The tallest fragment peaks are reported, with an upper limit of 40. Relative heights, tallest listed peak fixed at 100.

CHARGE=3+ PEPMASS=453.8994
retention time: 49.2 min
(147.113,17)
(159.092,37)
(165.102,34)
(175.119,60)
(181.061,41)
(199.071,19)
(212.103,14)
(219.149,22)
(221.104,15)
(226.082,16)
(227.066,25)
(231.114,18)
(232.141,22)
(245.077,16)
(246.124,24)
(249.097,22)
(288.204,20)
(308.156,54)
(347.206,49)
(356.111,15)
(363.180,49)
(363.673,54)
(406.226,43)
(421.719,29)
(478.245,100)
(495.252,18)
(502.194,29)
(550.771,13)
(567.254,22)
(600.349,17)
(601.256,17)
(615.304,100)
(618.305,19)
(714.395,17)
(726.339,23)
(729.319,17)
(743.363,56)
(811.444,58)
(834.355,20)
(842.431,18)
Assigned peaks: 175.12 y_1 +R; 600.35 y_5; 714.40 y_6 +N; 811.44 y_7 +P; 406.23 y_7^2; 159.09 imm(W)
Best match: FQSWPNAEKPR (confidence 0.90)
PTMs: none
Theoretical neutral mass: 1358.6731 Da
Error: +2.4 ppm
Cleavages seen: 4 of 10
Protein: Rho GTPase-activating protein 1 (A0A8R2LUN2)
Organism: Bombyx mori
Neutral mass: 1358.676 Da
Stretches of unproven order: F1-W4, A7-P10
Probable second peptide in the scan: QDEFVQHMTAR (3+, m/z 454.55): 347.21 y_3; 478.25 y_4; 615.30 y_5; 743.36 y_6; 842.43 y_7

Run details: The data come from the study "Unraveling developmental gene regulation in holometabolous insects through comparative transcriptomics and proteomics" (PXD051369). Biological source: Bombyx mori. The sample: material: whole animal; time: egg, freshly laid (white); stage: egg. The proteins were cleaved with trypsin. Which instrument and fragmentation? Orbitrap Exploris 480 and HCD.